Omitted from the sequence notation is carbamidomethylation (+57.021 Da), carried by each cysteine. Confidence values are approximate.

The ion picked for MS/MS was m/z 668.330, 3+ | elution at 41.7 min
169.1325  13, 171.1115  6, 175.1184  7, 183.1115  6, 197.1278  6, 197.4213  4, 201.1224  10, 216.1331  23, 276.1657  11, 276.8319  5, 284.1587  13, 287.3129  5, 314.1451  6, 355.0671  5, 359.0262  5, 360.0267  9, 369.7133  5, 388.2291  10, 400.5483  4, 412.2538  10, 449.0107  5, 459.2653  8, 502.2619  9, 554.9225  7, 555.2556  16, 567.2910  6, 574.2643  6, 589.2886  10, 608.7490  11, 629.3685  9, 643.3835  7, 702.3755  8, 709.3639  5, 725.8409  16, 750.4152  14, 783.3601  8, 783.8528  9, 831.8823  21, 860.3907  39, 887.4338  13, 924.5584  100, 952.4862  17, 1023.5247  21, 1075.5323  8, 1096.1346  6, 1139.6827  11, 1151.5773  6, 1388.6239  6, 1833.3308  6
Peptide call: IGIGPDGDFDADKLSPETR - 99%
PTMs: none; Elemental formula: C86H135N23O32; Calculated monoisotopic mass: 2001.9643 Da; Share of listed intensity explained: 24%; Bonds covered: 10 of 18; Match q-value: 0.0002
Annotation: {"171.1115": "b2", "175.1184": "y1", "276.1657": "y2", "502.2619": "y4", "589.2886": "y5", "702.3755": "y6", "725.8409": "y13(2+)", "783.3601": "y14(2+)", "831.8823": "y15(2+)", "860.3907": "y16(2+)"}
Probably co-isolated: NAQAMASVFIER, 2+, precursor 668.84. Ions: b3 314.1451, y6 750.4152, y8 952.4862, y9 1023.5247, y10 1151.5773

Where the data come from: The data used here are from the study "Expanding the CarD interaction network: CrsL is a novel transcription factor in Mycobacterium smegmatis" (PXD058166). This one is from Mycolicibacterium smegmatis. The sample: material: cells; genotype: CarD-FLAG; treatment: anhydrotetracycline induction; dose: 1 ng/mL anhydrotetracycline; time: stationary phase (24 h); medium: Middlebrook 7H9 with 0.2% glycerol and 0.05% Tween 80; extract: anti-FLAG immunoprecipitation eluate. Proteolytic enzyme: trypsin. Data were collected with HCD fragmentation on Orbitrap Fusion Lumos.